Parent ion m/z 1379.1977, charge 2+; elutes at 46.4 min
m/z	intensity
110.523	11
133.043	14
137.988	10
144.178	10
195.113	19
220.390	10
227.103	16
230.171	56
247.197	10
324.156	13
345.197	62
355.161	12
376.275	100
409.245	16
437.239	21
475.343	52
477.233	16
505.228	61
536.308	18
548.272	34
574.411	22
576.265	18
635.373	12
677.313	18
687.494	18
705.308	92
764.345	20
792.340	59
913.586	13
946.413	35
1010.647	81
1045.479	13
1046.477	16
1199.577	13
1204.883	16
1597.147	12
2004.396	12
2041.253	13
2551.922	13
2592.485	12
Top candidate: [+229.1629]-DC[+57.0215]AESPGVTSC[+57.0215]PEQPPEIVVK[+229.1629] [very high, 99%]
PTMs: a TMT 6/10/11-plex tag on the N-terminus, carbamidomethylation on C2, carbamidomethylation on C11 and a TMT 6/10/11-plex tag on K21; Formula: C112[13C]8H195N27[15N]2O40S2; Precursor error: +1.5 ppm; Explained intensity: 85%; Cleavages seen: 13 of 20; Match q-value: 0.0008; Protein's organism: Mus musculus; Observed mass: 2756.381 Da; Order not shown by the fragments: P6-G7, T9-Q14, P16-E17
Marked peaks:
- y1+, 376.275
- y2+, 475.343
- y3+, 574.411
- y4+, 687.494
- y6+, 913.586
- y7+, 1010.647
- b1+, 345.197
- b2+, 505.228
- b3+, 576.265
- b4+, 705.308
- b5+, 792.340
- b7+, 946.413
- b8+, 1045.479
- a2+, 477.233
- a3+, 548.272
- a4+, 677.313
- a5+, 764.345
- internal PP, 195.113
- internal PE, 227.103
- internal PPE, 324.156
- internal PEQ, 355.161
- internal PPEI, 437.239
- internal PPEIV, 536.308
- internal PPEIVV, 635.373
- C(cam) immonium, 133.043
- tag ion, 230.171
- b8+ M+1, 1046.477

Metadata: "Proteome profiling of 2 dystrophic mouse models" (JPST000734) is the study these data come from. Derived from Mus musculus. Recorded for this sample: strain: C57BL/6 background; material: tibialis anterior muscle; health: mixed: healthy and Duchenne muscular dystrophy models; multiplexed genotypes: wild type, mdx, mdx52 (3 mice each); fraction: IEF fraction 14. Protease for the digest: trypsin. MS instrument: Q Exactive | fragmentation: HCD.